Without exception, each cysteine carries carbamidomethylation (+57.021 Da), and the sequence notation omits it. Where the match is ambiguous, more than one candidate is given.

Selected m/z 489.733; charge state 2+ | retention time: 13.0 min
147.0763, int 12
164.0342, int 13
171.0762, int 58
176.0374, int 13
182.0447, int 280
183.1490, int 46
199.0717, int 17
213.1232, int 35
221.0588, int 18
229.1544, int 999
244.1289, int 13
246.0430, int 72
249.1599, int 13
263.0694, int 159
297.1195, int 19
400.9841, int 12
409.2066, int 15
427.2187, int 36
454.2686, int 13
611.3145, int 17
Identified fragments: y1 at 147.0763, b3 at 297.1195, y6 at 611.3145
Interpretation: [Gln->pyro-Glu]-QNAAPPAAQQ (confidence 90%)
Mods: cyclisation to pyroglutamate on the N-terminus
Formula: C41H63N13O15
Theoretical neutral mass: 977.4567 Da
Intensity explained: 3%
Observed mass: 977.451 Da
Residues whose order the peaks leave open: Q1-A3, P5-Q9

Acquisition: Digest: trypsin. The instrument in this experiment was Orbitrap Exploris 240; ions were fragmented by HCD.